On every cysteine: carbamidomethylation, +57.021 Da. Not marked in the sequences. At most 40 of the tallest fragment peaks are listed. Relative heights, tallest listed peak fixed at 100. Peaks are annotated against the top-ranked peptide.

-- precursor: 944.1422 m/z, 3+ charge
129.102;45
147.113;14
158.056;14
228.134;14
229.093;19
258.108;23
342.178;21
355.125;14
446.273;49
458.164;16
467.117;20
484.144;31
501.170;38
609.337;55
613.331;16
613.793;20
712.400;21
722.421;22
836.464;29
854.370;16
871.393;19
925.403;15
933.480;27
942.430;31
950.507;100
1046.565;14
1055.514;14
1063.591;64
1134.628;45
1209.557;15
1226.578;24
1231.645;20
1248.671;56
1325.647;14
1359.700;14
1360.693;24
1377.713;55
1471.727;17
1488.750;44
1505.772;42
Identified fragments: 129.102 is y1-18; 147.113 is y1; 228.134 is internal LN; 229.093 is internal NN; 258.108 is internal QE; 342.178 is internal INN; 446.273 is y4; 609.337 is y5; 613.793 is b11^2; 722.421 is y6; 836.464 is y7; 933.480 is y8-17; 950.507 is y8; 1046.565 is y9-17; 1063.591 is y9; 1134.628 is y10; 1226.578 is b11; 1231.645 is y11-17; 1248.671 is y11; 1325.647 is b12; 1359.700 is y12-18; 1360.693 is y12-17; 1377.713 is y12; 1488.750 is y13-17; 1505.772 is y13
Potential peptides:
* (+42.01)-NN(+0.98)NDIKEALNGVQENAINNLYGNKK 40%
* (+42.01)-NNN(+0.98)DIKEALNGVQENAINNLYGNKK 30%
* (+42.01)-N(+0.98)NNDIKEALNGVQENAINNLYGNKK 25%
The doubt is over which residue is modified.
Measured neutral mass: 2829.405 Da

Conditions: Sample species: Borreliella burgdorferi. Recorded for this sample: run type: fraction series; strain: B31-5A4; extract: total proteome, high pH reversed-phase fractionation; fraction: fraction 7.